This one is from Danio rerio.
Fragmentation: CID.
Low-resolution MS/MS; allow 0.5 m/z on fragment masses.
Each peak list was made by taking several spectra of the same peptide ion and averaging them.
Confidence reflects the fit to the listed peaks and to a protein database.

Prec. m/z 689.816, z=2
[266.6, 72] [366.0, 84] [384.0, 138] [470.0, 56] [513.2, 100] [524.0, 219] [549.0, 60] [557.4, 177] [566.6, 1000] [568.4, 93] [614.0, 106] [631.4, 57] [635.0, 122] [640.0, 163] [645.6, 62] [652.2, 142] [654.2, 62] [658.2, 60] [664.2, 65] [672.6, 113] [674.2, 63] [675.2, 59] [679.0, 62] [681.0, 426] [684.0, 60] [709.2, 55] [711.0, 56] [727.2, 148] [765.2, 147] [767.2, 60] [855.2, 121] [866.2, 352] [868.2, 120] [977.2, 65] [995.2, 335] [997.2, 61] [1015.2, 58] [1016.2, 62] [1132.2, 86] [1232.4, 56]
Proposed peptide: VFHETLQC[Carbamidomethyl]C[Carbamidomethyl]GK, 0.99
PTMs: carbamidomethylation on C8 and carbamidomethylation on C9; Calculated monoisotopic mass: 1377.6169 Da; Share of listed intensity explained: 74%; Order taken from the database: C9-G10
Assigned peaks: y4 524.0 | y5 652.2 | y6 765.2 | y7 866.2 | y8 995.2 | y9 1132.2 | y9²⁺ 566.6 | y10²⁺ 640.0 | b3 384.0 | b4 513.2 | b5 614.0 | b6 727.2 | b7 855.2 | b8 1015.2 | b10 1232.4 | y5-NH3 635.0 | y8-H2O 977.2 | b3-H2O 366.0 | b6-H2O 709.2 | b8-H2O 997.2 | precursor-H2O²⁺ 681.0